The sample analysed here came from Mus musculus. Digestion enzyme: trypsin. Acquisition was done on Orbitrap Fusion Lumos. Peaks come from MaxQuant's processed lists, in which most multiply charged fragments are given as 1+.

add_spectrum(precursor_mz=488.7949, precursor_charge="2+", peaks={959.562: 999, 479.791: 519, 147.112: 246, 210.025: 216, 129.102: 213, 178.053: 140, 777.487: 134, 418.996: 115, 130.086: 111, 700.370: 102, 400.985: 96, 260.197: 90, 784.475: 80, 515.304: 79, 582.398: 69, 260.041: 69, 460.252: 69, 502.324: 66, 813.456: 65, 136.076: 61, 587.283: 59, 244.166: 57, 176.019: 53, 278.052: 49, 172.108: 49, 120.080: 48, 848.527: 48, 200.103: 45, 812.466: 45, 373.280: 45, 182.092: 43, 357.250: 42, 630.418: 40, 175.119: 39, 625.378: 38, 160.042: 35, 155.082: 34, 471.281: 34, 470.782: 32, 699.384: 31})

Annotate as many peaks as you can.
147.112 is y(1), 260.197 is y(2), 373.280 is y(3), 502.324 is y(4), 630.418 is y(5), 777.487 is y(6), 848.527 is y(7), 200.103 is b(2), 129.102 is y(1)-H2O, 130.086 is y(1)-NH3, 182.092 is b(2)-H2O, 587.283 is b(5)-NH3, 699.384 is b(6)-H2O, 700.370 is b(6)-NH3, 812.466 is b(7)-H2O, 813.456 is b(7)-NH3, 172.108 is a(2), 479.791 is prec-H2O(2+), 120.080 is imm F

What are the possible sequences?
QAFKELLK
Probability correct: 0.99

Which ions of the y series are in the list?
y1, y2, y3, y4, y5, y6 and y7.